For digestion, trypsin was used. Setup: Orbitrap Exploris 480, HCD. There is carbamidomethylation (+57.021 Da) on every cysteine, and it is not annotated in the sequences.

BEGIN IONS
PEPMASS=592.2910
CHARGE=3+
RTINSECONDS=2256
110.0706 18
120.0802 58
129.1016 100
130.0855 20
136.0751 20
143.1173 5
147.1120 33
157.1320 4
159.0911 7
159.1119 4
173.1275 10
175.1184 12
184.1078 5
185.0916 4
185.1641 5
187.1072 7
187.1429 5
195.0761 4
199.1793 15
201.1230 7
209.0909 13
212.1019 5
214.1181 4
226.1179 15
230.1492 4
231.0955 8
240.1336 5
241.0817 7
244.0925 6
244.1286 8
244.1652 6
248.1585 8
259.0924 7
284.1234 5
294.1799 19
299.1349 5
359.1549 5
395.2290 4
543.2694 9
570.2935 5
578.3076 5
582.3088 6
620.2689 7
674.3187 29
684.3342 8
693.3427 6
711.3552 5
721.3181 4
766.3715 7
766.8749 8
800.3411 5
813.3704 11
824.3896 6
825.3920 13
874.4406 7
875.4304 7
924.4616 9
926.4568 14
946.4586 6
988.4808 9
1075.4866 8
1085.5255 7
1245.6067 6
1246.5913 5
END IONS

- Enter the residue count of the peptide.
  Residue count: 14.

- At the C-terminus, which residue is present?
  Residue: lysine (K).

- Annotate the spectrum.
  147.1120 -> y1 | 294.1799 -> y2 | 570.2935 -> y4 | 684.3342 -> y5 | 813.3704 -> y6 | 926.4568 -> y7 | 578.3076 -> y9 2+ | 766.3715 -> y12 2+ | 244.1286 -> b2 | 620.2689 -> b5 | 721.3181 -> b6 | 129.1016 -> y1-H2O | 130.0855 -> y1-NH3 | 226.1179 -> b2-H2O | 120.0802 -> F immonium | 766.8749 -> y12 2+ iso1

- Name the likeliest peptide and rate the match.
  DKFNDTKLENFEFK (99%)

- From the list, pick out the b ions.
  b2, b5 and b6.